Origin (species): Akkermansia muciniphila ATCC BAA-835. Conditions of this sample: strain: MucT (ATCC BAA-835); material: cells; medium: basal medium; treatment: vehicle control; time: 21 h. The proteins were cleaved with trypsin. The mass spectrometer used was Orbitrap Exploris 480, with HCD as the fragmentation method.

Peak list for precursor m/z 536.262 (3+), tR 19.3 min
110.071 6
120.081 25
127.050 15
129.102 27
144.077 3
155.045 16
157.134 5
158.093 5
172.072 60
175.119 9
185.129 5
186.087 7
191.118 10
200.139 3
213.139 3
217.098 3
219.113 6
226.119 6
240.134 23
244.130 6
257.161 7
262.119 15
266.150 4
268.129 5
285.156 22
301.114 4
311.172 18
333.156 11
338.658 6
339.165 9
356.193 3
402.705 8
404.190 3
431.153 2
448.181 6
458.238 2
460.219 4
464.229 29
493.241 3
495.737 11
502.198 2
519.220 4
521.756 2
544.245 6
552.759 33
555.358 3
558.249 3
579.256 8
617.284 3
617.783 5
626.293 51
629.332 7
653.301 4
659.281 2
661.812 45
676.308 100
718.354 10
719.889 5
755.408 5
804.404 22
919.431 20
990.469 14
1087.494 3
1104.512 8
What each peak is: F immonium at 120.081; a2 at 144.077; b2-NH3 at 155.045; internal LA-CO at 157.134; y1-NH3 at 158.093; b2 at 172.072; y1 at 175.119; internal LA at 185.129; internal NA at 186.087; internal AF-CO at 191.118; internal AF at 219.113; internal DK at 244.130; a3 at 257.161; internal FN at 262.119; b3-NH3 at 268.129; b3 at 285.156; internal NAD at 301.114; internal AFN at 333.156; y6^2 at 338.658; b4-NH3 at 339.165; b4 at 356.193; y7^2 at 402.705; internal AFNA at 404.190; internal FNAD at 448.181; y8^2 at 460.219; y4 at 464.229; y9^2 at 495.737; internal PDGTM at 502.198; y10-NH3^2 at 544.245; y10^2 at 552.759; y5 at 579.256; y11-H2O^2 at 617.284; y11-NH3^2 at 617.783; y11^2 at 626.293; y12-NH3^2 at 653.301; y6-NH3 at 659.281; y12^2 at 661.812; y6 at 676.308; y13^2 at 718.354; y7 at 804.404; y8 at 919.431; y9 at 990.469; y10-NH3 at 1087.494; y10 at 1104.512
Candidates:
#1 GNLAFNADKPDGTMR [99%]
Monoisotopic mass: 1605.7569 Da; Backbone bonds with an ion: 11 of 14; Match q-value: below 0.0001; From protein: GDP-L-fucose synthase (fcl, B2URI8); Location: 309-323; Observed mass: 1605.764 Da